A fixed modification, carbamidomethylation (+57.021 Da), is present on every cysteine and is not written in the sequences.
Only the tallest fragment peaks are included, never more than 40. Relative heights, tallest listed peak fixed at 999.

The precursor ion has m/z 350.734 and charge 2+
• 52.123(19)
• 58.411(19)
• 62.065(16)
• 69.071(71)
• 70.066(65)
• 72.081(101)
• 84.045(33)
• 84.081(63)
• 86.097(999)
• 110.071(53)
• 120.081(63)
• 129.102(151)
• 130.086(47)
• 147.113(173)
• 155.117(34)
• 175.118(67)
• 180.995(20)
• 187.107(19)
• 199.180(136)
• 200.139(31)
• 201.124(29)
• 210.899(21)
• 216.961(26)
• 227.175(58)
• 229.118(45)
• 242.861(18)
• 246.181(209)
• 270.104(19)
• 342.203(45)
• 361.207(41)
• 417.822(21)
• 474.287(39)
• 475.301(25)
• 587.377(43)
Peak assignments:
86.097  immonium L/I
199.180  a2
227.175  b2
587.377  y6
361.207  y4
474.287  y5
Possible identities:
1) ILLLGTA	possible
2) LLLLGTA	unlikely
The sequence fits with Ile and with Leu.
Observed mass: 699.453 Da

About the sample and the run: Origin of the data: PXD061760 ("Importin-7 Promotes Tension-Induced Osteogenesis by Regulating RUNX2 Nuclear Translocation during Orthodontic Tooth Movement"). Organism(s): Rattus norvegicus. Experimental condition: material: bone marrow mesenchymal stem cells (lysate); pull-down: IgG control; extract: immunoprecipitate. The enzyme used for digestion was trypsin. What were the spectra measured on? Q Exactive. Fragment peaks have been charge-reduced to 1+ wherever their charge could be determined.